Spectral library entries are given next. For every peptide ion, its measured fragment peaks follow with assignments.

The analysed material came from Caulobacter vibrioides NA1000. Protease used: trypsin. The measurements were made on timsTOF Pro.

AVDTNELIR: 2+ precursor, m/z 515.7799
216.095 / 22, 272.174 / 41, 286.140 / 62 b3, 288.205 / 51 y2,
325.152 / 26, 342.190 / 20, 360.149 / 18, 365.203 / 22,
367.249 / 20, 373.217 / 28 y6++, 383.644 / 18, 384.187 / 24,
384.261 / 19 y3-NH3, 386.197 / 17, 401.288 / 81 y3, 413.210 / 28,
424.184 / 24, 430.725 / 24 y7++, 432.175 / 28, 449.264 / 26,
459.206 / 18, 460.172 / 32, 468.670 / 18, 481.259 / 27,
481.773 / 20, 484.209 / 17 b5-NH3, 485.262 / 19, 496.163 / 16,
497.769 / 21, 500.247 / 24, 507.236 / 16, 507.257 / 20,
511.224 / 16, 517.786 / 24, 528.236 / 20, 530.329 / 214 y4,
544.319 / 19, 557.098 / 26, 557.341 / 17, 573.256 / 26,
611.315 / 18, 644.372 / 126 y5, 645.368 / 107, 655.333 / 16,
675.268 / 16, 745.420 / 274 y6, 746.396 / 38, 757.405 / 24,
768.442 / 27, 780.332 / 17, 800.435 / 22, 816.454 / 19,
842.410 / 21, 842.433 / 169 y7-H2O, 843.428 / 205 y7-NH3, 856.435 / 19 b8,
860.387 / 41, 860.446 / 999 y7, 860.485 / 27, 862.420 / 39,
864.490 / 44, 871.432 / 36, 917.506 / 19, 959.516 / 70 y8
Posterior probability: 99%

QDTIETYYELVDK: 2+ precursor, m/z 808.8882
262.139 / 78 y2, 327.130 / 329 b3-H2O, 328.116 / 85 b3-NH3, 345.141 / 239 b3,
361.209 / 105 y3, 395.184 / 83, 395.194 / 68, 396.192 / 95,
413.203 / 397, 422.203 / 76, 431.238 / 93, 440.211 / 188 b4-H2O,
441.197 / 278 b4-NH3, 458.229 / 87 b4, 474.272 / 52, 474.295 / 136 y4,
531.282 / 56, 569.255 / 123 b5-H2O, 570.238 / 137 b5-NH3, 587.267 / 74 b5,
600.333 / 70, 603.339 / 182 y5, 645.372 / 81, 653.273 / 98,
669.315 / 74, 671.281 / 130 b6-NH3, 677.433 / 92, 678.348 / 54 y11-H2O++,
688.311 / 59 b6, 692.823 / 53, 706.333 / 57, 711.368 / 71,
712.344 / 51, 713.308 / 81, 724.371 / 59, 729.371 / 78,
757.329 / 99, 766.361 / 52, 766.403 / 329 y6, 768.852 / 71,
774.397 / 53, 799.366 / 54, 799.882 / 454 parent-H2O++, 801.414 / 83,
815.361 / 82, 816.345 / 53, 833.365 / 53 b7-H2O, 895.270 / 68,
929.463 / 432 y7, 989.520 / 103, 997.414 / 121 b8-NH3, 1030.511 / 449 y8,
1159.539 / 99, 1159.555 / 466 y9, 1273.641 / 52, 1373.673 / 54 y11,
1513.685 / 111, 1553.687 / 270, 1571.700 / 524, 1573.725 / 193,
1580.739 / 389, 1599.757 / 794, 1616.758 / 999, 1616.836 / 302
Posterior probability: 99%

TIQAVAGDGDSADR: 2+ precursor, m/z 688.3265
240.131 / 78, 279.135 / 72, 343.186 / 135, 361.169 / 90,
371.653 / 89, 382.215 / 75, 390.160 / 97, 404.676 / 99,
414.239 / 95 b4, 432.178 / 71 y9++, 437.216 / 72, 448.211 / 117 y4,
485.308 / 166 a5, 490.259 / 67, 490.782 / 83, 507.165 / 90,
511.084 / 72, 512.187 / 71, 513.297 / 179 b5, 520.286 / 71,
531.141 / 78, 538.229 / 114, 543.805 / 78, 546.693 / 77,
559.747 / 82, 565.746 / 80, 566.311 / 75, 572.265 / 88 y12-H2O++,
573.246 / 132, 573.284 / 98, 574.722 / 77, 581.258 / 114 y12++,
583.211 / 70, 584.337 / 128 b6, 604.790 / 73, 607.231 / 93,
618.209 / 68, 618.764 / 68, 620.264 / 263 y6, 623.753 / 71,
657.772 / 75, 658.840 / 72, 665.788 / 76, 667.718 / 68,
674.038 / 127, 679.798 / 136, 679.834 / 142, 681.285 / 89,
697.189 / 67, 702.833 / 77, 713.231 / 83, 735.292 / 109 y7,
741.281 / 90, 792.309 / 999 y8, 793.336 / 75, 863.349 / 477 y9,
864.379 / 100, 962.413 / 172 y10, 972.395 / 72, 1033.456 / 203 y11,
1034.483 / 175, 1121.735 / 80, 1144.496 / 67 y12-NH3, 1161.511 / 152 y12
Posterior probability: 99%